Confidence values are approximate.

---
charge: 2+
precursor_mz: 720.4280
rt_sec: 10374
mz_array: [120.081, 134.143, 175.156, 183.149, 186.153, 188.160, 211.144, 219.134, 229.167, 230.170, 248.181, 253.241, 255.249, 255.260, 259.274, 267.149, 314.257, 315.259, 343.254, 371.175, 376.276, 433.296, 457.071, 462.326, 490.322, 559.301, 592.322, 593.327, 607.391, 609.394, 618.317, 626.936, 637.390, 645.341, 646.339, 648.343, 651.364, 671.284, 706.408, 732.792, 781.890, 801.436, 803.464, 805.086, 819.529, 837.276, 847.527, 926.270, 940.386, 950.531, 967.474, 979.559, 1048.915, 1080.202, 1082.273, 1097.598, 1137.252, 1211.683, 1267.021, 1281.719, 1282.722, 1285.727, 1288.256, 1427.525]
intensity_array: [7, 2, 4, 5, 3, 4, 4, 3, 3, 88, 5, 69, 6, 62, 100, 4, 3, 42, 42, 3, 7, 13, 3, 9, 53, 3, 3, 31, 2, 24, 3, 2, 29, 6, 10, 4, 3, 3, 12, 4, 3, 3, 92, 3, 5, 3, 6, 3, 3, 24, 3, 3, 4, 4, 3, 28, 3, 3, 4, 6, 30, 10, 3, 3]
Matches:
  (+229.16)-IFFPLC(+57.02)GK(+229.16) - 99%
Modifications: a TMT 6/10/11-plex tag on the N-terminus, carbamidomethylation on C6 and a TMT 6/10/11-plex tag on K8 | Monoisotopic mass: 1438.8412 Da | Error: +0.2 ppm | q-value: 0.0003 | Stretches of unproven order: none
Labelled peaks:
120.08,Imm-F
183.15,int(PL-CO)
211.14,int(PL)
230.17,cleaved tag
315.26,a1
343.25,b1
371.18,int(PLC(+57.02))
376.28,y1
433.30,y2
462.33,a2
490.32,b2
593.33,y3
609.39,a3
637.39,b3
706.41,y4
803.46,y5
819.53,a5
847.53,b5
950.53,y6
1097.60,y7

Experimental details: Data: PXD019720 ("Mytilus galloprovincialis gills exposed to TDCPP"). The sample derives from Mytilus galloprovincialis. Conditions of this sample: run type: fraction series; material: gills; mixed conditions: control, solvent control (acetone) and TDCPP 10 µg/L at 7 and 28 days; extract: high pH reversed-phase peptide fraction; fraction: fraction 8. Proteolysis: trypsin. Acquisition instrument: LTQ Orbitrap Elite.